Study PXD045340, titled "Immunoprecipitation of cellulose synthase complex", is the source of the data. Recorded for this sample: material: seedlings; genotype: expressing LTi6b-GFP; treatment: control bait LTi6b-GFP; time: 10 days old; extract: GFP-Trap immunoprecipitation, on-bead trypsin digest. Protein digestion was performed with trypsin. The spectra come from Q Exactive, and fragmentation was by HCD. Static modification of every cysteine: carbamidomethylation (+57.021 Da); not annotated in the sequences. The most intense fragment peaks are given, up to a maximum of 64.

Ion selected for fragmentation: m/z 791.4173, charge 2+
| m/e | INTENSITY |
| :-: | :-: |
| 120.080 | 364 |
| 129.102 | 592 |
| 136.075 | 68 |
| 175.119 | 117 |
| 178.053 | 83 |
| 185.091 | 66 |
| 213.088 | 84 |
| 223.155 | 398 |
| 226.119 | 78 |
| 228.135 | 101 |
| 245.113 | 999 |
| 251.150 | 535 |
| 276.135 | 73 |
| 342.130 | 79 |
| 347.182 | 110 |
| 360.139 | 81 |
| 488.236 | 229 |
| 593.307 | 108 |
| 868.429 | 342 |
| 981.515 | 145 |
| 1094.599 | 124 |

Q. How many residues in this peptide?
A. 13 amino acid residues.

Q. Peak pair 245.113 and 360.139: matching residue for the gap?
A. That is a gap of 115.026, so it matches aspartate (D) (residue mass 115.027).

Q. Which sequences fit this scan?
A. HLNLDFQLIKDPE - almost certain

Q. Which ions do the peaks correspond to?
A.
245.113	y2
251.150	b2
223.155	a2
120.080	immonium F
868.429	b7
488.236	y4
981.515	b8
1094.599	b9
347.182	b3-H2O
593.307	b5
228.135	internal LN
213.088	internal DP
360.139	y3
342.130	y3-H2O
276.135	internal FQ
185.091	internal DP-CO